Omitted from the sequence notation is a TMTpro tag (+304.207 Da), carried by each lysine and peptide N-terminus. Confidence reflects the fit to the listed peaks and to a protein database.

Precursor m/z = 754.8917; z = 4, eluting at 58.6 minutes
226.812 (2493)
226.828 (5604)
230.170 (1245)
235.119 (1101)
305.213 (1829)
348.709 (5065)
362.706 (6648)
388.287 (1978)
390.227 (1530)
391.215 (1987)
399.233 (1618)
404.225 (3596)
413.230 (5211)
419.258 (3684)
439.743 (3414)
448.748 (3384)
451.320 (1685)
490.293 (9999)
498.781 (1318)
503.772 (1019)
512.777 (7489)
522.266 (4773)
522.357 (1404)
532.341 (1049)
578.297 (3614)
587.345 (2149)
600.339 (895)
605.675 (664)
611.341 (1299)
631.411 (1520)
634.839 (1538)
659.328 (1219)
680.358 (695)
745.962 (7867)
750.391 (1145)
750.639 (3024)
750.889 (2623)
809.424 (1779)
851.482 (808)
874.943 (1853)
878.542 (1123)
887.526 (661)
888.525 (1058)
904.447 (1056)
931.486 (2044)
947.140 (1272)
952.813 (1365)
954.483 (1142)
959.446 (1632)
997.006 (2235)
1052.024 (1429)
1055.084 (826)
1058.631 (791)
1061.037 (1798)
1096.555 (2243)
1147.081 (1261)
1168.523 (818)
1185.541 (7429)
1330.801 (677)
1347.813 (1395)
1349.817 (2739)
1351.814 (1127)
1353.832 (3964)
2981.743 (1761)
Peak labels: 490.29 [b2], 512.78 [b7++], 1185.54 [y9], 362.71 [b4++], 413.23 [b5++], 522.27 [y4], 419.26 [b1], 578.30 [b8++], 404.23 [b5-H2O++], 439.74 [b6-H2O++], 448.75 [b6++], 750.64 [parent-NH3++++], 750.89 [parent-NH3++++ M+1], 1096.56 [y15++], 997.01 [y13++], 587.35 [b3], 931.49 [y12++], 874.94 [y11++], 305.21 [whole tag], 1061.04 [y14++], 809.42 [y10++], 959.45 [y7], 634.84 [b9++], 1052.02 [y14-H2O++], 611.34 [b11+++], 1147.08 [y16++], 659.33 [y5], 750.39 [parent-H2O++++], 235.12 [internal PH], 503.77 [b7-H2O++], 1168.52 [y9-NH3]
Matches:
1. NAPHTAQMLMKPEWNHPYSR	0.99
Elemental formula: C122[13C]14H208N34[15N]4O35S2; Theoretical neutral mass: 3015.5457 Da; Source protein: Glycine dehydrogenase (decarboxylating) (gcvP, Q6MPZ6); Position in protein: 896-915; Observed mass: 3015.538 Da; Order taken from the database: P12-E13, W14-N15, P17-R20

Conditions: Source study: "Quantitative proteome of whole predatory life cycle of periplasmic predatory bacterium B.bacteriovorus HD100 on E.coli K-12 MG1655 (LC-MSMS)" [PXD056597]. The sample originates from Bdellovibrio bacteriovorus HD100. Sample details: strain: HD100 and K-12 MG1655; material: cell pellet; genotype: wild type; medium: Ca/HEPES buffer. Enzymatic digestion was performed using trypsin. Spectra from Orbitrap Fusion Lumos.